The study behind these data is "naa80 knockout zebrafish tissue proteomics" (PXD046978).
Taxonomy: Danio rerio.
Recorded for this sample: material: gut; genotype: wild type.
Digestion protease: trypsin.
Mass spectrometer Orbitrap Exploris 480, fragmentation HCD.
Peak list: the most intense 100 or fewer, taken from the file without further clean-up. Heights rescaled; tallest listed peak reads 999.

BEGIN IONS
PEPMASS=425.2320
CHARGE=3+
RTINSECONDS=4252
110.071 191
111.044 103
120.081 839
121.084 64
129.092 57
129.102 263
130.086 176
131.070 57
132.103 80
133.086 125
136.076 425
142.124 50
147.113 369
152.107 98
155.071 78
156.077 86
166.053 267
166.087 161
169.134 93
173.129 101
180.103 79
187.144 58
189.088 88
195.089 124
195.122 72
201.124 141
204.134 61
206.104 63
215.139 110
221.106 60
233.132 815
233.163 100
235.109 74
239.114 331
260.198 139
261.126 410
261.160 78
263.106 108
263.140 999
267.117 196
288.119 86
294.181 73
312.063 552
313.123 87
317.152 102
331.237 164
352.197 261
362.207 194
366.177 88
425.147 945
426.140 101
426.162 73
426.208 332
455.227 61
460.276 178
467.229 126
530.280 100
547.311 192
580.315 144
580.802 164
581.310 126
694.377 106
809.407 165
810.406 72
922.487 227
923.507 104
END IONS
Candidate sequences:
* ITHIDFSEALK	confident, 99%
Mods: none | Calculated monoisotopic mass: 1272.6714 Da | Explained intensity: 34% | Backbone bonds with an ion: 10 of 10 | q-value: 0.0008 | From protein: Aldehyde oxidase 6 (aox6, F1Q5R8) | Position in protein: 619-629 | Order not fixed by the main ion series: none
Fragment matches: 120.08 F immonium, 147.11 y1+, 129.10 y1-H2O+, 352.20 b3+, 922.49 y8+, 547.31 y5+, 110.07 H immonium, 460.28 y4+, 130.09 y1-NH3+, 809.41 y7+, 331.24 y3+, 580.80 y10++, 580.32 b5+, 260.20 y2+, 467.23 THID internal, 215.14 b2+, 694.38 y6+, 530.28 y9++, 366.18 HID internal, 288.12 SEA internal, 810.41 y7+ isotope, 121.08 F immonium isotope, 187.14 a2+